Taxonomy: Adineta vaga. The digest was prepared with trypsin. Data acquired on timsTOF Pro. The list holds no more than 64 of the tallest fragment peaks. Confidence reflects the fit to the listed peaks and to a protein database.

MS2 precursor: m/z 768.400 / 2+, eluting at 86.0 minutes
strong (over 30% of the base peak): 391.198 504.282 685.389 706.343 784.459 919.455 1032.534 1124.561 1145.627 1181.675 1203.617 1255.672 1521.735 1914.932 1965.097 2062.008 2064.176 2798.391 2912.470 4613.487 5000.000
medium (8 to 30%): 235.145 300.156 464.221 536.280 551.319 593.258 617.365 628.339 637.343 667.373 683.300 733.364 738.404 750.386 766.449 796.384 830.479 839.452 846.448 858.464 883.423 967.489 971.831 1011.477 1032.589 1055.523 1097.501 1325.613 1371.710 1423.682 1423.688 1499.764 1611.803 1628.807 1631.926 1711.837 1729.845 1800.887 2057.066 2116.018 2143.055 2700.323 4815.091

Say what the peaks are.
464.221 y4; 593.258 y5; 706.343 y6; 919.455 y8; 1032.534 y9; 1145.627 y10; 637.343 y11²⁺; 391.198 b3; 504.282 b4; 617.365 b5; 830.479 b7; 1255.672 y11-H2O; 628.339 y11-H2O²⁺; 1371.710 b12-H2O; 235.145 a2

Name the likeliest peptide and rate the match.
YVQLLNVIEEMGK
Estimated probability: 90%
Other candidates: nothing close

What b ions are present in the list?
b3, b4, b5 and b7.

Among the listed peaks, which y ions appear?
y4, y5, y6, y8, y9, y10 and y11.

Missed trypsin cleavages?
No, none.

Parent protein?
Cyclin-dependent kinase 2-associated protein (XAT740_LOCUS25932, A0A814ZQM3, Adineta ricciae), residues 113 to 125; it is shared, with other genes numbering 3.